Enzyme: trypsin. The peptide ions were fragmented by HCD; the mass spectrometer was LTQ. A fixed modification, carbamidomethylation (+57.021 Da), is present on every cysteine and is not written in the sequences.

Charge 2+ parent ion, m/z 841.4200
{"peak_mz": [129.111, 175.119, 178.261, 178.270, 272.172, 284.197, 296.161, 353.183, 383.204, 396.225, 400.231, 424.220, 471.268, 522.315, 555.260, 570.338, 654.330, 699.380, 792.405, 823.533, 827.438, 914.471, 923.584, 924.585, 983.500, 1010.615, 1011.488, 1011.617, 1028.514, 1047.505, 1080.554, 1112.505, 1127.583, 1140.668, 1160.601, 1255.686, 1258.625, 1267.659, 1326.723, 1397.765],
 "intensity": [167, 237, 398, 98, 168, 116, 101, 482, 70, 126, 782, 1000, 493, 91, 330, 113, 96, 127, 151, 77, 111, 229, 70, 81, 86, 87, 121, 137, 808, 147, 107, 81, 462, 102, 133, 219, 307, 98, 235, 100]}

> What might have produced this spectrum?
[Gln->pyro-Glu]-QLAGAMVNSQEVAPQR (near certain)

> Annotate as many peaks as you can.
175.119 is y(1); 400.231 is y(3); 471.268 is y(4); 570.338 is y(5); 699.380 is y(6); 827.438 is y(7); 914.471 is y(8); 1028.514 is y(9); 1127.583 is y(10); 1258.625 is y(11); 296.161 is b(3); 353.183 is b(4); 424.220 is b(5); 555.260 is b(6); 654.330 is b(7); 1112.505 is b(11); 383.204 is y(3)-NH3; 1011.488 is y(9)-NH3; 396.225 is a(5)

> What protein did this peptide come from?
Quaternary amine transport ATP-binding protein (RHE_PF00412, Q2JYN4), residues 336 to 351.

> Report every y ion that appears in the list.
y1, y3, y4, y5, y6, y7, y8, y9, y10 and y11.